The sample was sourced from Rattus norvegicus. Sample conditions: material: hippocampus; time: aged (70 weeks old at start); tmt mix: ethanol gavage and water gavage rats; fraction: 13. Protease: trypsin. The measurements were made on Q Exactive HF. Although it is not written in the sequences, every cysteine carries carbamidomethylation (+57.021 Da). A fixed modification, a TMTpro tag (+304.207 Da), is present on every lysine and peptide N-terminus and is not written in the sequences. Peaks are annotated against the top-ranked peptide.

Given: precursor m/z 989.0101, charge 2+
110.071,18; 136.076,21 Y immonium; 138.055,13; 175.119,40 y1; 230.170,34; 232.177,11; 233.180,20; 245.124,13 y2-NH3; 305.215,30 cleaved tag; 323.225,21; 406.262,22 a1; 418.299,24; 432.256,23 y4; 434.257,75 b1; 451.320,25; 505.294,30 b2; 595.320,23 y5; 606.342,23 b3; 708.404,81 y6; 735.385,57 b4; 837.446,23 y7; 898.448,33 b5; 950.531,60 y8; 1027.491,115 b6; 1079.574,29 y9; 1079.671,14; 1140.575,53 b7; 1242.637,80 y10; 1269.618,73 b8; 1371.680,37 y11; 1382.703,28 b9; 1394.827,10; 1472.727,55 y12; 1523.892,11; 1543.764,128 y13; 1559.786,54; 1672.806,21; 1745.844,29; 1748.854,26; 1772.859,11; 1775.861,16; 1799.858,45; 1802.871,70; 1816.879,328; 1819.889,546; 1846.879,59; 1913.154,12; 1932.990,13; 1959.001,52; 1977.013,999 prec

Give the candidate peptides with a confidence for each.
1. EATEYEIELYGISR 0.99

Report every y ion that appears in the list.
y1, y4, y5, y6, y7, y8, y9, y10, y11, y12 and y13.

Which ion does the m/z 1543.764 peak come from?
Peak m/z 1543.764 -> y13: the last 13 residues (ATEYEIELYGISR), charge 1+.